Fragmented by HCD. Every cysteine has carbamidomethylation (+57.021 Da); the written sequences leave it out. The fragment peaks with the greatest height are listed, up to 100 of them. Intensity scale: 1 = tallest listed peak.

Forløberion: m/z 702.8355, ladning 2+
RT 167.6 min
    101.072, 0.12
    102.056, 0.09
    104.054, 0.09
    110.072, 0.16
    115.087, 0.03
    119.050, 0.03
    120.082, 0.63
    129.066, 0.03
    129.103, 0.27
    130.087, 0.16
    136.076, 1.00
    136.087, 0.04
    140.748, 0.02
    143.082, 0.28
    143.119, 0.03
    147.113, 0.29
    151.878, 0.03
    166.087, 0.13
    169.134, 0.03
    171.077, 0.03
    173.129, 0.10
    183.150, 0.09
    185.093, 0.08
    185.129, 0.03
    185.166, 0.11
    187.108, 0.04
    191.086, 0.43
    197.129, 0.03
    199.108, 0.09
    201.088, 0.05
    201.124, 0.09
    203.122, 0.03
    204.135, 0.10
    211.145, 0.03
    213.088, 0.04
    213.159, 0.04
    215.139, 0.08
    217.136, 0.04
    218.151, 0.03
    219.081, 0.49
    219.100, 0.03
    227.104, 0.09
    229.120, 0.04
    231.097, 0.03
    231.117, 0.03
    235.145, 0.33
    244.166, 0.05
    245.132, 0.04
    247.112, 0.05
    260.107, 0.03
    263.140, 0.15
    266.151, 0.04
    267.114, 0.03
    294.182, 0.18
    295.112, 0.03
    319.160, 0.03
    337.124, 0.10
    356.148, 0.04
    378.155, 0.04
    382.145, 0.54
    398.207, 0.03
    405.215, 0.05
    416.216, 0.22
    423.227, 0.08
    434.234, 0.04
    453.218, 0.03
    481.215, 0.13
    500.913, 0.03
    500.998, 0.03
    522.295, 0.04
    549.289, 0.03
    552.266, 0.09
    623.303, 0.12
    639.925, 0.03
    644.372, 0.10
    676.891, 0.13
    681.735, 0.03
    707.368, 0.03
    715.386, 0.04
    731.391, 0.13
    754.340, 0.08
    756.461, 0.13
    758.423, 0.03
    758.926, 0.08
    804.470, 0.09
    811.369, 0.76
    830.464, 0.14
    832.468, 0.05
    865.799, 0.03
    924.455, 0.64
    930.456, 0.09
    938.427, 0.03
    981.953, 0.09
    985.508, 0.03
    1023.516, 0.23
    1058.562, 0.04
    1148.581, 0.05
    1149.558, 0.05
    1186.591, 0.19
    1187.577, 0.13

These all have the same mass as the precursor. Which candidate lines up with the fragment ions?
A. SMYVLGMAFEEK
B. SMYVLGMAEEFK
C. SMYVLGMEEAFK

The answer is SMYVLGMAEEFK, option B. b and y ions with a match: 11 for A, 13 for B and 11 for C.

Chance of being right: 99%
What each peak is:
102.06,immonium E
104.05,immonium M
120.08,immonium F
129.10,y1-H2O
130.09,y1-NH3
136.08,immonium Y
147.11,y1
185.17,int. VL-CO
191.09,a2
201.09,int. AE
213.16,int. VL
219.08,b2
235.15,int. YV-CO
260.11,int. GMA
263.14,int. YV
294.18,y2
295.11,int. MY
382.15,b3
405.22,y3-H2O
423.23,y3
453.22,a4
481.22,b4
552.27,y4
623.30,y5
754.34,y6
811.37,y7
924.46,y8
1023.52,y9
1186.59,y10